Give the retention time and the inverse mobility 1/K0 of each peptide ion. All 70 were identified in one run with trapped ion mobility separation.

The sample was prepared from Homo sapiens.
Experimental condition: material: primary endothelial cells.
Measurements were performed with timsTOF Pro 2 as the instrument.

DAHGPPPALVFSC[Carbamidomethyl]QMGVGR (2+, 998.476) RT 40.9 min; 1/K0 = 1.178
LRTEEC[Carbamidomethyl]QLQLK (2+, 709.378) RT 16.3 min; 1/K0 = 1.034
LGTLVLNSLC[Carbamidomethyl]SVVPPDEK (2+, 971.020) RT 52.8 min; 1/K0 = 1.164
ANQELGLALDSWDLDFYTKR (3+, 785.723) RT 57.4 min; 1/K0 = 1.018
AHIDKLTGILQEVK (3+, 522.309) RT 34.6 min; 1/K0 = 0.866
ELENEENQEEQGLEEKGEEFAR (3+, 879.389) RT 27.1 min; 1/K0 = 1.015
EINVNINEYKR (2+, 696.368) RT 20.6 min; 1/K0 = 1.020
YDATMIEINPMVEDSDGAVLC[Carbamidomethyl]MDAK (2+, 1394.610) RT 55.8 min; 1/K0 = 1.391
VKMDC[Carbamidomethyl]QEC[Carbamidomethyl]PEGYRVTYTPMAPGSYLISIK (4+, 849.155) RT 47.9 min; 1/K0 = 1.060
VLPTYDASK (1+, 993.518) RT 16.8 min; 1/K0 = 1.132
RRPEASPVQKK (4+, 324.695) RT 5.2 min; 1/K0 = 0.685
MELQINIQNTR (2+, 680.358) RT 33.1 min; 1/K0 = 0.971
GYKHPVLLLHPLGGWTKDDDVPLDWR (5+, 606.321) RT 50.0 min; 1/K0 = 0.959
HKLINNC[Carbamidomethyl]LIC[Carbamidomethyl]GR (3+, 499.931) RT 17.3 min; 1/K0 = 0.815
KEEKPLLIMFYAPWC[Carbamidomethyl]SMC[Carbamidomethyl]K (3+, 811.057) RT 57.9 min; 1/K0 = 0.956
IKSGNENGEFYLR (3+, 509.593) RT 18.7 min; 1/K0 = 0.807
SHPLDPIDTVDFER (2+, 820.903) RT 36.5 min; 1/K0 = 1.065
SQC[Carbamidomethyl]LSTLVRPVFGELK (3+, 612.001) RT 48.2 min; 1/K0 = 0.848
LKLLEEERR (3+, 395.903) RT 13.5 min; 1/K0 = 0.730
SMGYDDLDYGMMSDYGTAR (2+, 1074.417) RT 41.7 min; 1/K0 = 1.202
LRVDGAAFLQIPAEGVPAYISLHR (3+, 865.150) RT 56.2 min; 1/K0 = 1.137
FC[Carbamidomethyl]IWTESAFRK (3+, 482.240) RT 37.6 min; 1/K0 = 0.802
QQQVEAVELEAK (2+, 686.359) RT 19.3 min; 1/K0 = 0.998
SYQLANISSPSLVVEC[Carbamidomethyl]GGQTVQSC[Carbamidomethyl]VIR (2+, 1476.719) RT 50.6 min; 1/K0 = 1.419
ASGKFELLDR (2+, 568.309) RT 22.3 min; 1/K0 = 0.925
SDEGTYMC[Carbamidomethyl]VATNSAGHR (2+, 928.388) RT 16.1 min; 1/K0 = 1.173
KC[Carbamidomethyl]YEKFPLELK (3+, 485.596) RT 25.4 min; 1/K0 = 0.796
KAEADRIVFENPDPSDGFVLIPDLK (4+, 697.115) RT 55.0 min; 1/K0 = 0.944
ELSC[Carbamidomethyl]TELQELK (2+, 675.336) RT 26.7 min; 1/K0 = 1.005
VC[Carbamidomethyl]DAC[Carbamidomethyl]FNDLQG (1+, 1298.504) RT 25.2 min; 1/K0 = 1.548
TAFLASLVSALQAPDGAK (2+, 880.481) RT 61.1 min; 1/K0 = 1.209
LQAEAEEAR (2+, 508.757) RT 5.1 min; 1/K0 = 0.845
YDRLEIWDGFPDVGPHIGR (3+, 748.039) RT 52.0 min; 1/K0 = 1.011
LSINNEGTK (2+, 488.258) RT 10.3 min; 1/K0 = 0.828
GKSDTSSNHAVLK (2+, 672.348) RT 6.1 min; 1/K0 = 0.967
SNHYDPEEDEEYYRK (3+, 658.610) RT 11.7 min; 1/K0 = 0.870
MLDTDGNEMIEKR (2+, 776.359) RT 17.8 min; 1/K0 = 1.055
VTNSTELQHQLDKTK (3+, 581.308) RT 11.9 min; 1/K0 = 0.847
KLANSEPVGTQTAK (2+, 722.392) RT 8.3 min; 1/K0 = 1.006
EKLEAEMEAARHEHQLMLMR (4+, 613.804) RT 28.6 min; 1/K0 = 0.908
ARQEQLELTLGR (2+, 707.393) RT 24.3 min; 1/K0 = 1.006
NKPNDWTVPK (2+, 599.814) RT 14.1 min; 1/K0 = 0.922
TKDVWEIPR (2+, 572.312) RT 24.4 min; 1/K0 = 0.917
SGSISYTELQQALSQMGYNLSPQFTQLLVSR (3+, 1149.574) RT 63.0 min; 1/K0 = 1.137
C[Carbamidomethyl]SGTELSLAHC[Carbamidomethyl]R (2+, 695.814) RT 13.5 min; 1/K0 = 1.024
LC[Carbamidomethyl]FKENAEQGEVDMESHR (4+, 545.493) RT 18.7 min; 1/K0 = 0.856
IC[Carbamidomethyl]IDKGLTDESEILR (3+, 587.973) RT 36.2 min; 1/K0 = 0.857
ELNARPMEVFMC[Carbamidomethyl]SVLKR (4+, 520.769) RT 52.2 min; 1/K0 = 0.843
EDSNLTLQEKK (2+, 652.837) RT 9.7 min; 1/K0 = 0.976
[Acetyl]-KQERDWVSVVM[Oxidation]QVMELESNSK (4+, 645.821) RT 39.9 min; 1/K0 = 0.906
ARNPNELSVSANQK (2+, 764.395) RT 9.7 min; 1/K0 = 1.029
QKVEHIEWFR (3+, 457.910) RT 22.4 min; 1/K0 = 0.825
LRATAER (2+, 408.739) RT 5.6 min; 1/K0 = 0.809
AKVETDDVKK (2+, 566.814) RT 5.7 min; 1/K0 = 0.913
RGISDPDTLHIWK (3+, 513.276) RT 28.7 min; 1/K0 = 0.836
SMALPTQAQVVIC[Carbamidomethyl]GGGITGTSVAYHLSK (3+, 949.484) RT 50.9 min; 1/K0 = 1.215
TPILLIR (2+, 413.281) RT 36.5 min; 1/K0 = 0.800
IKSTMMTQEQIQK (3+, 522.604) RT 13.5 min; 1/K0 = 0.791
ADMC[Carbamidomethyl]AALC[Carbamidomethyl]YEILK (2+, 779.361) RT 46.3 min; 1/K0 = 1.049
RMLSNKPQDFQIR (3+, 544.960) RT 17.8 min; 1/K0 = 0.876
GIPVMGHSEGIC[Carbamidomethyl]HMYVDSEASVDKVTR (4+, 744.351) RT 33.6 min; 1/K0 = 0.990
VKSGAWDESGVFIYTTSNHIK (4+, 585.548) RT 36.4 min; 1/K0 = 0.884
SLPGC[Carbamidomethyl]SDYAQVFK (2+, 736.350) RT 31.8 min; 1/K0 = 1.010
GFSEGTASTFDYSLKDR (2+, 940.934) RT 28.6 min; 1/K0 = 1.231
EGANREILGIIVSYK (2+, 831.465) RT 45.4 min; 1/K0 = 1.113
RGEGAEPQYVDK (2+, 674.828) RT 8.1 min; 1/K0 = 0.962
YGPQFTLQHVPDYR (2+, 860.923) RT 33.5 min; 1/K0 = 1.102
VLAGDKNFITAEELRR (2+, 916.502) RT 26.6 min; 1/K0 = 1.169
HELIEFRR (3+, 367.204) RT 16.3 min; 1/K0 = 0.715
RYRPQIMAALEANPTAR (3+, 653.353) RT 28.0 min; 1/K0 = 0.897